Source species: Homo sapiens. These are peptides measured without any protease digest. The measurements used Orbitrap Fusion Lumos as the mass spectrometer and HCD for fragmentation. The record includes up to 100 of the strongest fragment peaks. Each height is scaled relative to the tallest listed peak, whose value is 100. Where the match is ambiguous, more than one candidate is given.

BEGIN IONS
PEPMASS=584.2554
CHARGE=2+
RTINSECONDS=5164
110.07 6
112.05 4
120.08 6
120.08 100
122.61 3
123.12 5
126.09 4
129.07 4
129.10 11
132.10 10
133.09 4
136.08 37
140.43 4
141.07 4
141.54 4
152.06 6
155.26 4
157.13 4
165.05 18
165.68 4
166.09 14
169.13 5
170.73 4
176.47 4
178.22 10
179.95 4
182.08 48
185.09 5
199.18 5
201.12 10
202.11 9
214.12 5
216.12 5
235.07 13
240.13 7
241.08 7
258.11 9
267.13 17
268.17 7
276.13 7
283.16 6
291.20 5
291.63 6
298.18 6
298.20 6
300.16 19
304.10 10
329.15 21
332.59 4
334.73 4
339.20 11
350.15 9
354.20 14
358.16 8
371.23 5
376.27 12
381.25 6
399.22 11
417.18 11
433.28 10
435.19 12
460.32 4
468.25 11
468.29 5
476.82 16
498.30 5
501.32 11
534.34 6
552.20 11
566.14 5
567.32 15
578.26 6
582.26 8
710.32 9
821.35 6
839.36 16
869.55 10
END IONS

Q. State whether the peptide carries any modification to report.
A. Yes. To be listed: oxidation on M1.

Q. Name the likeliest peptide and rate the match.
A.
- M(+15.99)SSLFQEFY: 99%

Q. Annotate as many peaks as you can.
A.
* 120.08 = immonium F
* 136.08 = immonium Y
* 182.08 = y1
* 235.07 = b2
* 258.11 = b3-CH4SO
* 304.10 = b3-H2O
* 329.15 = y2
* 417.18 = b4-H2O
* 435.19 = b4
* 582.26 = b5
* 710.32 = b6
* 821.35 = b7-H2O
* 839.36 = b7

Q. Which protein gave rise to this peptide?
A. Ubiquitin carboxyl-terminal hydrolase 22 (USP22, Q9UPT9), residues 224 to 232.

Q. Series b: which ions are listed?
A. b2, b4, b5, b6 and b7.